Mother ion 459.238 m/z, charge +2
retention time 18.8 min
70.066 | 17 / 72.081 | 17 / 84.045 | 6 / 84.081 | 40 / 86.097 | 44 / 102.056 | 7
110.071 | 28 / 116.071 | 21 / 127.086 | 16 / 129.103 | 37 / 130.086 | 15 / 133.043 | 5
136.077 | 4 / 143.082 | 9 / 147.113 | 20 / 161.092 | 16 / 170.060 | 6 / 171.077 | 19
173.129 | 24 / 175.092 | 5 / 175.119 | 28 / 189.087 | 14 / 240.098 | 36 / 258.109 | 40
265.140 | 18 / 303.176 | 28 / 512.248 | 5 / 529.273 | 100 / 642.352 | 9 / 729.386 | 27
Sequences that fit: {"STSIPEQR": "98%"}
Mods: none
Chemical formula: C37H64N12O15
Monoisotopic mass: 916.4614 Da
Explained intensity: 57%
Backbone bonds with an ion: 5 of 7
From protein: Uncharacterized protein (DPMN_083587, A0A9D3YD56)
Protein's organism: Dreissena polymorpha
Order not fixed by the main ion series: S1-T2, P5-E6
Explained peaks:
70.066 | 17 <Imm-P> / 72.081 | 17 <unknown> / 84.045 | 6 <Imm-E-H2O> / 84.081 | 40 <unknown> / 86.097 | 44 <Imm-L/I> / 102.056 | 7 <Imm-E>
110.071 | 28 <unknown> / 116.071 | 21 <unknown> / 127.086 | 16 <unknown> / 129.103 | 37 <unknown> / 130.086 | 15 <unknown> / 133.043 | 5 <unknown>
136.077 | 4 <unknown> / 143.082 | 9 <unknown> / 147.113 | 20 <unknown> / 161.092 | 16 <a2> / 170.060 | 6 <unknown> / 171.077 | 19 <b2-H2O>
173.129 | 24 <unknown> / 175.092 | 5 <unknown> / 175.119 | 28 <y1> / 189.087 | 14 <b2> / 240.098 | 36 <unknown> / 258.109 | 40 <b3-H2O>
265.140 | 18 <y4²⁺> / 303.176 | 28 <y2> / 512.248 | 5 <y4-NH3> / 529.273 | 100 <y4> / 642.352 | 9 <y5> / 729.386 | 27 <y6>

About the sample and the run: The material is from Dreissena polymorpha. Digestion enzyme: trypsin. The instrument was Q Exactive HF.